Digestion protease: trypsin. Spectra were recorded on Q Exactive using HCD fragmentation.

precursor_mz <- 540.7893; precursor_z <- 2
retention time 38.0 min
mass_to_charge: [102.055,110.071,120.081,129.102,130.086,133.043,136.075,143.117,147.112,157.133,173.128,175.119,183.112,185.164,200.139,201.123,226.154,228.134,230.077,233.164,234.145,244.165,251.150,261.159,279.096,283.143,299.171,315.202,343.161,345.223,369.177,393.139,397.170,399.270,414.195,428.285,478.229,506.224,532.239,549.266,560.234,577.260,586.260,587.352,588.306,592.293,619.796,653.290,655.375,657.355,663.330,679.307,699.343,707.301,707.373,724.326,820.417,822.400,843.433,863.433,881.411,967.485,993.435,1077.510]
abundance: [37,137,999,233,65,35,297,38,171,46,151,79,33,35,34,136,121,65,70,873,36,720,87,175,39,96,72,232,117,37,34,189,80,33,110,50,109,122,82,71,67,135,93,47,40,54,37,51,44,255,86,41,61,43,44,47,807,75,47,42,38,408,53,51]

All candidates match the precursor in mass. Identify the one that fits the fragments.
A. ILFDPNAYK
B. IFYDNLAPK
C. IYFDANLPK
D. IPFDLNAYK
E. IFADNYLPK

Answer: B

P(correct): 99%
Assigned peaks: 120.081 F immonium, 129.102 y1-18, 130.086 y1-17, 136.075 Y immonium, 147.112 y1, 200.139 int NL-28, 226.154 y2-18, 228.134 int NL, 230.077 int DN, 233.164 a2, 244.165 y2, 261.159 b2, 279.096 int YD, 299.171 int NLA, 315.202 y3, 343.161 int DNL, 393.139 int YDN, 414.195 int DNLA, 428.285 y4, 506.224 int YDNL, 653.290 b5, 657.355 y6, 820.417 y7, 967.485 y8